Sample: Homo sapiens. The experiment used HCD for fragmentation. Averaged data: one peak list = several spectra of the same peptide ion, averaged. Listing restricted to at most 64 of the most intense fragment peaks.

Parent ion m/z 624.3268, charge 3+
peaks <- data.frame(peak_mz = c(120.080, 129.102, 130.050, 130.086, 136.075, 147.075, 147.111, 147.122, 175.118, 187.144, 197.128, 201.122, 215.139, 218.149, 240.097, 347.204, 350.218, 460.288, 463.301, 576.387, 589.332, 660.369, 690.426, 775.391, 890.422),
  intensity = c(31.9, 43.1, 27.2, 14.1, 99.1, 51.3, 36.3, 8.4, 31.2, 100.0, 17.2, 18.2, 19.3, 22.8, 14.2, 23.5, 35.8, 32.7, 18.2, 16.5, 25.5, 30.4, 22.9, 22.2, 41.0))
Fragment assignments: y1 +R (175.12), y3 +AT (347.20), y4 +L (460.29), y5 +E (589.33), y6 +A (660.37), y7 +D (775.39), y8 +D (890.42), b3 +IVH (350.22), b4 +L (463.30), b5 +I (576.39), b6 +N (690.43), Y immonium (136.08)
Possible peptides:
#1 IVHLINYQDDAELATR: 99%
Formula: C82H131N23O27 | Explained intensity: 50% | Order taken from the database: I1-H3, Y7-Q8, A14-T15